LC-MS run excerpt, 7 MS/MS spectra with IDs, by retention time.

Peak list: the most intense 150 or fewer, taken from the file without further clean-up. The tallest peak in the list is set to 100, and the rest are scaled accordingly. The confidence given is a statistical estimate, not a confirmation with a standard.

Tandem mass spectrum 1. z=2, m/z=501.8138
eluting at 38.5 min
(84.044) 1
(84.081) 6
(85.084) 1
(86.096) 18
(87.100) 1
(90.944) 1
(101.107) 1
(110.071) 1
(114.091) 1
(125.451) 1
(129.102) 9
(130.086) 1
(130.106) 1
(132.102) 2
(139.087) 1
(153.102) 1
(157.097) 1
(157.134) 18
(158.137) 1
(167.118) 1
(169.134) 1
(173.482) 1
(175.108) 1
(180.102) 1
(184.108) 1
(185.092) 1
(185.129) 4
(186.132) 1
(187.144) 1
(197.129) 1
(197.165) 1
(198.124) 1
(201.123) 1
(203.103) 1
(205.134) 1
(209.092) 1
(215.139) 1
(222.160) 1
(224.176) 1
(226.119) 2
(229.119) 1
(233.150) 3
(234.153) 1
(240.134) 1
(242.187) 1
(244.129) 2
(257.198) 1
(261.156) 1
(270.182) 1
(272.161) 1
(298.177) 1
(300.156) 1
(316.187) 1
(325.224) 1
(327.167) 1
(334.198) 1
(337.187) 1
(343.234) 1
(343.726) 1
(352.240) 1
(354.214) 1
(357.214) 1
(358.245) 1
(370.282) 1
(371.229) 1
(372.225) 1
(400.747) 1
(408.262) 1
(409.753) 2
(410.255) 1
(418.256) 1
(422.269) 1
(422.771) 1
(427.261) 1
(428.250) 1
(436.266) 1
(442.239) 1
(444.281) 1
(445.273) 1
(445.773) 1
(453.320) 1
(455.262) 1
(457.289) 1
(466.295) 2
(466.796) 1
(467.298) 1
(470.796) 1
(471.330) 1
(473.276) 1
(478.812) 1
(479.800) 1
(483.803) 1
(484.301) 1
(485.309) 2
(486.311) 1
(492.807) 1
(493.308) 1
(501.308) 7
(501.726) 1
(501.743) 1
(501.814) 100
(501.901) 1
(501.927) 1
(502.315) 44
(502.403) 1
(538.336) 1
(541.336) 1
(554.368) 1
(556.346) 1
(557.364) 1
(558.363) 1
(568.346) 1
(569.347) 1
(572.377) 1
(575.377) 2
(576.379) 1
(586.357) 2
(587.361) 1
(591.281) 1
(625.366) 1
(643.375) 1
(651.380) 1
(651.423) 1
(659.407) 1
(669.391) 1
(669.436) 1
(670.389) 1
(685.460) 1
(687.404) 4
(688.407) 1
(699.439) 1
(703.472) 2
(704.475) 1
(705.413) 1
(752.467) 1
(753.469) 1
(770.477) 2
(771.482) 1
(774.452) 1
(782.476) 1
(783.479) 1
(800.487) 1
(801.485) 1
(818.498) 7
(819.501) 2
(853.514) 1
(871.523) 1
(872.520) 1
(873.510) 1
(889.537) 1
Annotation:
- y1 +L, 132.102
- y2 +T, 233.150
- y3 +T, 334.198
- y5 +KL, 575.377
- y6 +K, 703.472
- y6²⁺, 352.240
- y7 +D, 818.498
- y7²⁺, 409.753
- y8²⁺ +I, 466.295
- b2 +AI, 185.129
- b3 +D, 300.156
- b4 +K, 428.250
- b5 +K, 556.346
- b6 +L, 669.436
- b7 +T, 770.477
- b8 +T, 871.523
- b8²⁺, 436.266
- y1-H2O, 114.091
- y2-H2O, 215.139
- y3-H2O, 316.187
- y5-H2O, 557.364
- y6-H2O, 685.460
- y6-H2O²⁺, 343.234
- y6-NH3²⁺, 343.726
- y7-H2O, 800.487
- y7-H2O²⁺, 400.747
- y8-H2O²⁺, 457.289
- b2-H2O, 167.118
- b5-H2O, 538.336
- b6-H2O, 651.423
- b7-H2O, 752.467
- b8-H2O, 853.514
- b8-H2O²⁺, 427.261
- a2, 157.134
- a3, 272.161
- prec-H2O²⁺, 492.807
- prec²⁺, 501.814
- int TT-CO, 175.108
- int TT-H2O, 185.092
- int ID-CO, 201.123
- int TT, 203.103
- int ID, 229.119
- int KL, 242.187
- int DK, 244.129
- int KK, 257.198
- int IDK, 357.214
- int KKL, 370.282
- int DKK, 372.225
- int KLTT, 444.281
- int KKLT, 471.330
- int IDKK, 485.309
- immonium K-NH3, 84.081
- immonium L/I, 86.096
- immonium K, 101.107
- immonium K-NH3 13C, 85.084
- immonium L/I 13C, 87.100
- a2 13C, 158.137
- b2 13C, 186.132
- y2 13C, 234.153
- y7²⁺ 13C, 410.255
- y8²⁺ 13C, 466.796
- int IDKK 13C, 486.311
- prec-H2O²⁺ 13C, 493.308
- prec²⁺ 13C, 502.315
- y5 13C, 576.379
- y6 13C, 704.475
- b7-H2O 13C, 753.469
- b7 13C, 771.482
- y7-H2O 13C, 801.485
- y7 13C, 819.501
- b8 13C, 872.520
What it could be:
1. AIDKKLTTL (99%)
Stretches of unproven order: none

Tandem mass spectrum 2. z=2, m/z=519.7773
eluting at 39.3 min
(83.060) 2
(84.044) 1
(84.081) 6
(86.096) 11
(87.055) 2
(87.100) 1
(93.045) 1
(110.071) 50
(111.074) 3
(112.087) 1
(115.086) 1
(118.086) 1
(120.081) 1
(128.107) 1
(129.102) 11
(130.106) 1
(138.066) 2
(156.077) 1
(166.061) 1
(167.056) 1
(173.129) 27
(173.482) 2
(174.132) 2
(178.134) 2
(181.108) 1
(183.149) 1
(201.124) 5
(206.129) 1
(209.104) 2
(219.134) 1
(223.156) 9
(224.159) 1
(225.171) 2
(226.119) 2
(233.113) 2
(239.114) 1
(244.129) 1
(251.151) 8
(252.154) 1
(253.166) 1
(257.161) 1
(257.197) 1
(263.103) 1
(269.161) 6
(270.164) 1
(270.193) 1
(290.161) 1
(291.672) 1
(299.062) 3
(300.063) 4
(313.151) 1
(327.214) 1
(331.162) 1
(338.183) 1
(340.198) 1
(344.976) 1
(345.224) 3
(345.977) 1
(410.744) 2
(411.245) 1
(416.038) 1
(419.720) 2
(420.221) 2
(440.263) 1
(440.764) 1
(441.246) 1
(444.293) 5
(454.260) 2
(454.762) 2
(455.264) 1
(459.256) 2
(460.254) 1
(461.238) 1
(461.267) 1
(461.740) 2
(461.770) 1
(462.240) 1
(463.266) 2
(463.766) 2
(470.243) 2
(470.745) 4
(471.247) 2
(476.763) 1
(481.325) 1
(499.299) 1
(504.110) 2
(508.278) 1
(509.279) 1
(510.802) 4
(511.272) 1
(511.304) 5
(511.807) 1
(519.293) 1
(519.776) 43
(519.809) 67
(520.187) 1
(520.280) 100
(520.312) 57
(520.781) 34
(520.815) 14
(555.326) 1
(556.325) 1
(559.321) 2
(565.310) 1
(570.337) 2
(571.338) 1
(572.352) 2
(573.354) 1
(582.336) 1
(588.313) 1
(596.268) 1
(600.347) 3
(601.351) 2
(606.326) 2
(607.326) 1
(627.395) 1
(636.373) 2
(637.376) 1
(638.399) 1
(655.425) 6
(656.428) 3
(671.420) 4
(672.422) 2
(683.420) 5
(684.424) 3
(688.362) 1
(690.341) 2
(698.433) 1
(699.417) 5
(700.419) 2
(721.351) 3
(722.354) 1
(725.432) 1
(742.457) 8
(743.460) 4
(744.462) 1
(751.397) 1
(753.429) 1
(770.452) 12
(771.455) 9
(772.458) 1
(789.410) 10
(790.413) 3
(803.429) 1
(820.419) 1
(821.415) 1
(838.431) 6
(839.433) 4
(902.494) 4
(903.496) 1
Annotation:
- y1 +V, 118.086
- y2 +D, 233.113
- y4 +KF, 508.278
- y5 +K, 636.373
- y6 +D, 751.397
- y7 +S, 838.431
- y7²⁺, 419.720
- b2 +SL, 201.124
- b8²⁺, 461.238
- y7-H2O, 820.419
- b7-NH3, 789.410
- a2, 173.129
- prec²⁺, 519.776
- int SDK-H2O, 313.151
- int SDK, 331.162
- int SDKK, 459.256
- int DKKF, 519.293
- immonium K-NH3, 84.081
- immonium L/I, 86.096
- immonium F, 120.081
- immonium L/I 13C, 87.100
- a2 13C, 174.132
- y7²⁺ 13C, 420.221
- y4 13C, 509.279
- y5 13C, 637.376
- b7-NH3 13C, 790.413
- y7-H2O 13C, 821.415
- y7 13C, 839.433
What it could be:
1. SLSDKKFDV (99%)
Stretches of unproven order: S1-L2, K6-F7

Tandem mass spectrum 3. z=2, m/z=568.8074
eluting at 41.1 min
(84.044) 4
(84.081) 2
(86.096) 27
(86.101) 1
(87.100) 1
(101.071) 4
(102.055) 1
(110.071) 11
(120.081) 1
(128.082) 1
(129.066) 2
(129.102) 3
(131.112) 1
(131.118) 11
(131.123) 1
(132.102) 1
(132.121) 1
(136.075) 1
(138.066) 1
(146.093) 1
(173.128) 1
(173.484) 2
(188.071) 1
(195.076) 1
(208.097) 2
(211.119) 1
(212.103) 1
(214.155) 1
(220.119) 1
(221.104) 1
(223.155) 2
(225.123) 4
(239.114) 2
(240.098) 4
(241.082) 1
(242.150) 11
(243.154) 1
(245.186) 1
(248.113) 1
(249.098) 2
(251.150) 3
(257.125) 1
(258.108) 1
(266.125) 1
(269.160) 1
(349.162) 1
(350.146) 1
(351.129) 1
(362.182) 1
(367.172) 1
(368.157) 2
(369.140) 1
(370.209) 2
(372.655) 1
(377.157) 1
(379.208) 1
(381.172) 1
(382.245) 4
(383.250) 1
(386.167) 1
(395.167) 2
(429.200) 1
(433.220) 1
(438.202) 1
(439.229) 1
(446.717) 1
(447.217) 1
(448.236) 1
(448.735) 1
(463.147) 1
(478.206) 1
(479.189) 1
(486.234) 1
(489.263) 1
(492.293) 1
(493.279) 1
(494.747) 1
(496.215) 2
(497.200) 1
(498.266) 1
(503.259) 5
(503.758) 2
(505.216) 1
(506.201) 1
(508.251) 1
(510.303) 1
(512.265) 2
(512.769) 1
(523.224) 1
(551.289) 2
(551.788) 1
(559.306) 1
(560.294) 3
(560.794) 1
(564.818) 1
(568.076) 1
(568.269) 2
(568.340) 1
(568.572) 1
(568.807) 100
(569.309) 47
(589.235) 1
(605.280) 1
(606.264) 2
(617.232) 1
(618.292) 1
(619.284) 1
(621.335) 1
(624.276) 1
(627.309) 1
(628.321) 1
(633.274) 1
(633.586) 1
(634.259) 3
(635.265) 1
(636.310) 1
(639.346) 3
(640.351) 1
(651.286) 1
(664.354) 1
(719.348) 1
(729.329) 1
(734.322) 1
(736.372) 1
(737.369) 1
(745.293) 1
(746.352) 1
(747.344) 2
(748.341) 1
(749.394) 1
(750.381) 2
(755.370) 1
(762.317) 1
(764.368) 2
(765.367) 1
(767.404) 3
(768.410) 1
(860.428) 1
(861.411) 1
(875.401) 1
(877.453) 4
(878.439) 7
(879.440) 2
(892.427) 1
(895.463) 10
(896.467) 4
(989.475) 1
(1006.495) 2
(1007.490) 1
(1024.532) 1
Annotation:
- y1 +L, 132.102
- y2 +L, 245.186
- y3 +H, 382.245
- y4 +Q, 510.303
- y5 +E, 639.346
- y6 +Q, 767.404
- y7 +Q, 895.463
- y7²⁺, 448.236
- y8²⁺ +Q, 512.265
- b2 +LQ, 242.150
- b3 +Q, 370.209
- b4 +Q, 498.266
- b5 +E, 627.309
- b6 +Q, 755.370
- b7 +H, 892.427
- b7²⁺, 446.717
- b8²⁺ +L, 503.259
- y4-H2O, 492.293
- y4-NH3, 493.279
- y5-H2O, 621.335
- y6-H2O, 749.394
- y6-NH3, 750.381
- y7-H2O, 877.453
- y7-NH3, 878.439
- y7-H2O²⁺, 439.229
- y8-NH3, 1006.495
- b2-NH3, 225.123
- b7-NH3, 875.401
- b7-NH3²⁺, 438.202
- b8-NH3²⁺, 494.747
- a2, 214.155
- prec-NH3²⁺, 560.294
- prec²⁺, 568.807
- int HL-CO, 223.155
- int QE-H2O, 240.098
- int HL, 251.150
- int QQ, 257.125
- int QE, 258.108
- int QH, 266.125
- int QQE-H2O, 368.157
- int EQH-H2O, 377.157
- int QHL, 379.208
- int QQE, 386.167
- int EQH, 395.167
- int EQHL, 508.251
- int QEQH, 523.224
- immonium E-H2O, 84.044
- immonium L/I, 86.096
- immonium Q, 101.071
- immonium E, 102.055
- immonium H, 110.071
- immonium L/I 13C, 87.100
- b2 13C, 243.154
- y3 13C, 383.250
- b7²⁺ 13C, 447.217
- y7²⁺ 13C, 448.735
- b8²⁺ 13C, 503.758
- y8²⁺ 13C, 512.769
- prec-NH3²⁺ 13C, 560.794
- prec²⁺ 13C, 569.309
- y5 13C, 640.351
- y6 13C, 768.410
- y7-NH3 13C, 879.440
- y7 13C, 896.467
What it could be:
1. LQQQEQHLL (99%)
Stretches of unproven order: none

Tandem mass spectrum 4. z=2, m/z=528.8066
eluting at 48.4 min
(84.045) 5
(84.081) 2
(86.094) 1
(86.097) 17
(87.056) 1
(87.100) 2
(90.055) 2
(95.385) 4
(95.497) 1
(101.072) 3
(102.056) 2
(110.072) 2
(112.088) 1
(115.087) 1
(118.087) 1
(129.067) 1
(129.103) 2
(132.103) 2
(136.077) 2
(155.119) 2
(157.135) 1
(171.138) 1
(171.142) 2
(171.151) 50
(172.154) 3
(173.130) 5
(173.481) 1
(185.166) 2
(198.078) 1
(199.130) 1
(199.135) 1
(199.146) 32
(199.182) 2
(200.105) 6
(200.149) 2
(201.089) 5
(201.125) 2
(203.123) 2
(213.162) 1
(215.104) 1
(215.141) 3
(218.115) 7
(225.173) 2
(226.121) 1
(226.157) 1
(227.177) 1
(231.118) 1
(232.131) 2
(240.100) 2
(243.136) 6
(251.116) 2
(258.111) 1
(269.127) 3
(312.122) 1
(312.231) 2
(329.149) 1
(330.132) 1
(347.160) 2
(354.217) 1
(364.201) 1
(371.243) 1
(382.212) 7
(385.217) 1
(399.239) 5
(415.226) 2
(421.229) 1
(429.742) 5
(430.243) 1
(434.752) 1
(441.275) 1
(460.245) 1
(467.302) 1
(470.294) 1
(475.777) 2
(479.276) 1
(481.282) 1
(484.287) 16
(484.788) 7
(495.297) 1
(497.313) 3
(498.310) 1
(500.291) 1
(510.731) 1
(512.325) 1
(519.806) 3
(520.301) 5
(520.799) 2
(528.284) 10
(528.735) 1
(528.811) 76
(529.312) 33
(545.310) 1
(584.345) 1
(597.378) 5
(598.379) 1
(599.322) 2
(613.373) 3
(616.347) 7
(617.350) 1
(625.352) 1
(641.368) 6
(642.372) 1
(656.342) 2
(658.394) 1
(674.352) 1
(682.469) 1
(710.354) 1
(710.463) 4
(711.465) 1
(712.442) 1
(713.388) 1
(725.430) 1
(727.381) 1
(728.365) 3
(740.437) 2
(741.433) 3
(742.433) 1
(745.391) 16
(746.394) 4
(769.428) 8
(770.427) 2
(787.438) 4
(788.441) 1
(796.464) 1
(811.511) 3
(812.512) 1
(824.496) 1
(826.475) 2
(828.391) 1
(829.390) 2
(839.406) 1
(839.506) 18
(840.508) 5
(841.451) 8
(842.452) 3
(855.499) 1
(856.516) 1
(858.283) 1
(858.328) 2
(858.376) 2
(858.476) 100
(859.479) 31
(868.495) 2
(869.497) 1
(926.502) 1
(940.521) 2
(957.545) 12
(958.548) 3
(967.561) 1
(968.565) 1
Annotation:
- y1 +A, 90.055
- y2 +Q, 218.115
- y3 +E, 347.160
- y4 +I, 460.245
- y5 +R, 616.347
- y6 +E, 745.391
- y7 +L, 858.476
- y7²⁺, 429.742
- y8 +V, 957.545
- y8²⁺, 479.276
- b2 +VV, 199.146
- b3 +L, 312.231
- b4 +E, 441.275
- b5 +R, 597.378
- b6 +I, 710.463
- b7 +E, 839.506
- b8 +Q, 967.561
- b8²⁺, 484.287
- y2-H2O, 200.105
- y2-NH3, 201.089
- y3-H2O, 329.149
- y3-NH3, 330.132
- y5-NH3, 599.322
- y6-H2O, 727.381
- y6-NH3, 728.365
- y7-NH3, 841.451
- y7-NH3²⁺, 421.229
- y8-NH3, 940.521
- b8-NH3²⁺, 475.777
- a2, 171.151
- a6, 682.469
- a7, 811.511
- prec-H2O²⁺, 519.806
- prec-NH3²⁺, 520.301
- prec²⁺, 528.811
- int VL-CO, 185.166
- int VL, 213.162
- int LE-CO, 215.141
- int EQ-H2O, 240.100
- int LE, 243.136
- int EQ, 258.111
- int LER, 399.239
- int VLER, 498.310
- int LERI, 512.325
- int ERIE, 528.284
- immonium E-H2O, 84.045
- immonium L/I, 86.097
- immonium Q, 101.072
- immonium E, 102.056
- immonium R-NH3, 112.088
- immonium L/I 13C, 87.100
- a2 13C, 172.154
- b2 13C, 200.149
- y7²⁺ 13C, 430.243
- b8²⁺ 13C, 484.788
- prec-NH3²⁺ 13C, 520.799
- prec²⁺ 13C, 529.312
- b5 13C, 598.379
- y5 13C, 617.350
- b6 13C, 711.465
- y6 13C, 746.394
- a7 13C, 812.512
- b7 13C, 840.508
- y7-NH3 13C, 842.452
- y7 13C, 859.479
- y8 13C, 958.548
- b8 13C, 968.565
What it could be:
1. VVLERIEQA (99%)
Stretches of unproven order: none

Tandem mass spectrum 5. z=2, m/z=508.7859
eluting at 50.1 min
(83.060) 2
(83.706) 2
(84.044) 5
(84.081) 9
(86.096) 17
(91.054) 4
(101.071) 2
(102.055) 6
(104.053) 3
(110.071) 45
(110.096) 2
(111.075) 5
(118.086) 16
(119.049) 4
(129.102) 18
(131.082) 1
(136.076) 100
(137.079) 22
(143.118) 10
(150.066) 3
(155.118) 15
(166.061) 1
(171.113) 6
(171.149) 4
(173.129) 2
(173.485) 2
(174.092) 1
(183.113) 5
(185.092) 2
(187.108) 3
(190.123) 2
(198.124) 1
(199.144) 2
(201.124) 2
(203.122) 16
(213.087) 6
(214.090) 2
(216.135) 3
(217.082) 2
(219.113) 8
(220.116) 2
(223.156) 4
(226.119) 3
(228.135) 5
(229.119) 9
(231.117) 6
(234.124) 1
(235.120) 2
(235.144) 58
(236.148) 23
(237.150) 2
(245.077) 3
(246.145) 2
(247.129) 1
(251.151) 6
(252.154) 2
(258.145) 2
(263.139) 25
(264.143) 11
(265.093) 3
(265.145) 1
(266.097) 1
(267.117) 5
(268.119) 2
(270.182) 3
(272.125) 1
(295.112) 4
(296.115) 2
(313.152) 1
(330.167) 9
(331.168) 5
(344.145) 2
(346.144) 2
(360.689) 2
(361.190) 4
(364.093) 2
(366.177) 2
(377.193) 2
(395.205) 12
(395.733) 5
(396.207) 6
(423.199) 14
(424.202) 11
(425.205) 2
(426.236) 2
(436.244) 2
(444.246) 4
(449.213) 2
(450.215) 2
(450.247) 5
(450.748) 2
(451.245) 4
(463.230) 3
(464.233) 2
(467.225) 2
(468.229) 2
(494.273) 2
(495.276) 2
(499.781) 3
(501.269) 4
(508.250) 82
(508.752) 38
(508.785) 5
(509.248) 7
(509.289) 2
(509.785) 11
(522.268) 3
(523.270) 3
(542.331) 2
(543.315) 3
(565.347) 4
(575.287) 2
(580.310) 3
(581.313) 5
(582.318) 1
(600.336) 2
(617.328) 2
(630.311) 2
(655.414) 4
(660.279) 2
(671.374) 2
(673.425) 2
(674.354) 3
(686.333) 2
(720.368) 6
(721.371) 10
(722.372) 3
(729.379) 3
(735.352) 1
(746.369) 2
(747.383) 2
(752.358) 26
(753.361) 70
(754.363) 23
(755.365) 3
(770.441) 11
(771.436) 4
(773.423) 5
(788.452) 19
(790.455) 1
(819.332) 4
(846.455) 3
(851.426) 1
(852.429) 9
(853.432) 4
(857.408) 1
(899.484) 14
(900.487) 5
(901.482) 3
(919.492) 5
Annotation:
- y1 +V, 118.086
- y2 +E, 247.129
- y7, 747.383
- y8 +V, 846.455
- b2 +GL, 171.113
- b3 +V, 270.182
- b6 +KGS, 542.331
- b7 +I, 655.414
- b8 +D, 770.441
- b9 +E, 899.484
- b9²⁺, 450.247
- y2-H2O, 229.119
- y3-H2O, 344.145
- y7-H2O, 729.379
- a2, 143.118
- prec-H2O²⁺, 499.781
- prec²⁺, 508.785
- immonium E-H2O, 84.044
- immonium K-NH3, 84.081
- immonium L/I, 86.096
- immonium E, 102.055
- b9²⁺ 13C, 450.748
- prec²⁺ 13C, 509.289
- b9 13C, 900.487
What it could be:
1. GLVKGSIDEV (90%)
Stretches of unproven order: G1-L2, K4-S6
Further peaks fit a co-eluting peptide: VMDSKIVQV/2 at m/z 509.78, with b2 231.117, y2 246.145, b3 346.144, y6 673.425, b6 674.354, b7 773.423, y7 788.452, b8 901.482, y8 919.492

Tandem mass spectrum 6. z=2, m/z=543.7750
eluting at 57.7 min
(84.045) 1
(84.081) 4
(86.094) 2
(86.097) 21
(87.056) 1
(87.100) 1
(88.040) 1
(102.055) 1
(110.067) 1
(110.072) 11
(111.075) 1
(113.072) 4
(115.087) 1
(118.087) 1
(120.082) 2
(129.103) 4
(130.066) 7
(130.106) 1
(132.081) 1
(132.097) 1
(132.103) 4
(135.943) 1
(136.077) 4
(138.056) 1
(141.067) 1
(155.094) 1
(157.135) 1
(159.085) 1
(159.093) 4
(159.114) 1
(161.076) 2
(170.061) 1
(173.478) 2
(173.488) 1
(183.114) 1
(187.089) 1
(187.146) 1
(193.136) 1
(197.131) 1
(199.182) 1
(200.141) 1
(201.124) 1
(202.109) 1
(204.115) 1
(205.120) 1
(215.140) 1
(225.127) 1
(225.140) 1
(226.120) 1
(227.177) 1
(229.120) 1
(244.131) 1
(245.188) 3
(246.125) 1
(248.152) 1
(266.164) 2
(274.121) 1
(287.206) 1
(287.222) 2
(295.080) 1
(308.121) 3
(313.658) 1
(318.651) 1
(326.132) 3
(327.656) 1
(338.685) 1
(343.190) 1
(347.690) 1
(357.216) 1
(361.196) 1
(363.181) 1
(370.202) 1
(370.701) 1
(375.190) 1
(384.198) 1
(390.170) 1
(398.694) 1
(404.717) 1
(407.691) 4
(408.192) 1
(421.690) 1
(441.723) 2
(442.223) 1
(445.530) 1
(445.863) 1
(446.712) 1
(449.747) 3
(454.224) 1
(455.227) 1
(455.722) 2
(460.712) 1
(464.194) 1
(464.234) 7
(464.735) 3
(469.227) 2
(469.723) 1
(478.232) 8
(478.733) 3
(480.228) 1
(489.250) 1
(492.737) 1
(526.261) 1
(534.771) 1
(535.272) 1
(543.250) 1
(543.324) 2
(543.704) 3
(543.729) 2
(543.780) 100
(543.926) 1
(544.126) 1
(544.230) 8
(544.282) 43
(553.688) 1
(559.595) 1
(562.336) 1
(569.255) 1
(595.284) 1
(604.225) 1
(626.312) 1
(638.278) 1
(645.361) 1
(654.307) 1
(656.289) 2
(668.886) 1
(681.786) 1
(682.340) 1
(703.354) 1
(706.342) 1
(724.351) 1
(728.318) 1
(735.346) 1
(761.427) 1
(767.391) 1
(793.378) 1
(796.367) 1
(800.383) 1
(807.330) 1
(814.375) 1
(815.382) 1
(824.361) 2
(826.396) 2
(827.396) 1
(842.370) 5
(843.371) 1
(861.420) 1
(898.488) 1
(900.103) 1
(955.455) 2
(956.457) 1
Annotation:
- y1 +L, 132.103
- y2 +L, 245.188
- y6, 761.427
- y7 +H, 898.488
- y7²⁺, 449.747
- b3 +GMH, 326.132
- b4 +K, 454.224
- b5 +D, 569.255
- b6 +S, 656.289
- b7 +W, 842.370
- b7²⁺, 421.690
- b8 +L, 955.455
- b8²⁺, 478.232
- y2-H2O, 227.177
- b3-H2O, 308.121
- b6-H2O, 638.278
- b7-H2O, 824.361
- b8-H2O²⁺, 469.227
- a2, 161.076
- a7, 814.375
- prec-H2O²⁺, 534.771
- prec²⁺, 543.780
- int KD, 244.131
- int SW-CO, 246.125
- int HK, 266.164
- int SW, 274.121
- immonium K-NH3, 84.081
- immonium L/I, 86.097
- immonium D, 88.040
- immonium H, 110.072
- immonium W, 159.093
- immonium L/I 13C, 87.100
- immonium H 13C, 111.075
- b8²⁺ 13C, 478.733
- prec-H2O²⁺ 13C, 535.272
- a7 13C, 815.382
- b7 13C, 843.371
- b8 13C, 956.457
What it could be:
1. GMHKDSWLL (99%)
Stretches of unproven order: G1-M2

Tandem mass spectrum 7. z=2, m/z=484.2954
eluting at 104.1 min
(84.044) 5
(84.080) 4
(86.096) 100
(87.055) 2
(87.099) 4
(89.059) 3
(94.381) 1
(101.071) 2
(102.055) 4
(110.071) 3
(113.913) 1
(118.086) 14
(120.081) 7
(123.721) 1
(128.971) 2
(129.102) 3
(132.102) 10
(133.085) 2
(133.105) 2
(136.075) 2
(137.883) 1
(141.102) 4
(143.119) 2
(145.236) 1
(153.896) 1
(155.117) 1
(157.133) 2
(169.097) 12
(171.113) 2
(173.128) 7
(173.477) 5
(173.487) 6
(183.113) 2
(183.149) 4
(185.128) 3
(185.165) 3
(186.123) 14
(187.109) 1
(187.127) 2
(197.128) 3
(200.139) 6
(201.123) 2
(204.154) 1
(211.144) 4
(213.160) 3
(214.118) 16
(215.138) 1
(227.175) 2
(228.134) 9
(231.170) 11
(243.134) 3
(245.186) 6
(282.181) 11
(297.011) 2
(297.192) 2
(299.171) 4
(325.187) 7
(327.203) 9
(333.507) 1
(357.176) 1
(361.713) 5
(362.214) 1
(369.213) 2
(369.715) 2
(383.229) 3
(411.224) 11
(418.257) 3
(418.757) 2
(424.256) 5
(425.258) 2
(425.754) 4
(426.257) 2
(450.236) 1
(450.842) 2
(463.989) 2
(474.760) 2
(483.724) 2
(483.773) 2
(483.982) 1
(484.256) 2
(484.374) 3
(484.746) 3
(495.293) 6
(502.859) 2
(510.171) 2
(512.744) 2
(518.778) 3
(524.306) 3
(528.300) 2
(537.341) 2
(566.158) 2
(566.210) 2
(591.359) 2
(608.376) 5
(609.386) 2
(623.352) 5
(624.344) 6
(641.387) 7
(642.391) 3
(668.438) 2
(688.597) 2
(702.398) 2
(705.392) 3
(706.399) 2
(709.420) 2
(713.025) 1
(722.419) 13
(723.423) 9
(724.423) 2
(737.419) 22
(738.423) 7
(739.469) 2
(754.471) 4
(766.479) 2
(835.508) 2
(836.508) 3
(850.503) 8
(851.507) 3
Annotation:
- y1 +V, 118.086
- y2 +L, 231.170
- y6, 641.387
- y7 +I, 754.471
- b2 +NV, 214.118
- b3 +I, 327.203
- b4 +P, 424.256
- b5 +A, 495.293
- b6 +L, 608.376
- b7 +E, 737.419
- b8 +L, 850.503
- y2-H2O, 213.160
- a1, 87.055
- a2, 186.123
- a7, 709.420
- int PA-CO, 141.102
- int AL-CO, 157.133
- int PA, 169.097
- int IP-CO, 183.149
- int AL, 185.128
- int IP, 211.144
- int LE-CO, 215.138
- int LE, 243.134
- int IPA, 282.181
- int PALE, 411.224
- int PALEL, 524.306
- immonium E-H2O, 84.044
- immonium L/I, 86.096
- immonium E, 102.055
- immonium L/I 13C, 87.099
- a2 13C, 187.127
- b4 13C, 425.258
- y6 13C, 642.391
- b7 13C, 738.423
- b8 13C, 851.507
What it could be:
1. NVIPALELV (99%)
Stretches of unproven order: N1-V2

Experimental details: Sample source (organism): Homo sapiens. Conditions of this sample: run type: fraction series; strain: SK-N-MC expressing HLA-A*02:01; material: cells; health: Ewing sarcoma; treatment: interferon gamma; dose: 100 IU/mL; time: 24 h; extract: HLA class I peptides (bb7.2 immunoprecipitation); fraction: 6. The samples were not digested with a protease. Tandem mass spectra were obtained on Orbitrap Fusion by means of HCD fragmentation.